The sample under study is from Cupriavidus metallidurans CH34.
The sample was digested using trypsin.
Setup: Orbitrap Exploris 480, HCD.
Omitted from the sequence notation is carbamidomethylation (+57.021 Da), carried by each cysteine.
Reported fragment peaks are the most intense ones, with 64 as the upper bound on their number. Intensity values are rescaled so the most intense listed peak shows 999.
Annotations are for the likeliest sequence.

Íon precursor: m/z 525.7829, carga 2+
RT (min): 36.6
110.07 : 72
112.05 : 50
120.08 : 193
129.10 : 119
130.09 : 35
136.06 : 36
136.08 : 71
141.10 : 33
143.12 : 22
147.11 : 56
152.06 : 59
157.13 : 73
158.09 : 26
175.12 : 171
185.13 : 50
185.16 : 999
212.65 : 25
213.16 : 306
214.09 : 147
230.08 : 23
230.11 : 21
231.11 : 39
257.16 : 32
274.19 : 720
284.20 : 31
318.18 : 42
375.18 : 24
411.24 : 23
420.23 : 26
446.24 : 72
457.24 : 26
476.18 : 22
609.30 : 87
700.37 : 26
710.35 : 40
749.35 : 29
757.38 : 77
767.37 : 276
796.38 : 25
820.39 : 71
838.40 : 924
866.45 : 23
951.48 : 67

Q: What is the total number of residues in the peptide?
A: Length: 10 residues.

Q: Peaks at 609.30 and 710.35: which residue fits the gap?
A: A residue mass of 101.05, that of threonine (T), matches the observed gap of 101.05.

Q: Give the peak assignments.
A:
175.12: y1
274.19: y2
446.24: y4
609.30: y5
710.35: y6
767.37: y7
838.40: y8
951.48: y9
213.16: b2
284.20: b3
158.09: y1-17
257.16: y2-17
375.18: y7-18^2
820.39: y8-18
185.16: a2
230.11: internal AGT
136.08: imm. Y

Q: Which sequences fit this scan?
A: VIAGTYGDVR (99%)

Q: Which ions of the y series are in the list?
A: y1, y2, y4, y5, y6, y7, y8 and y9.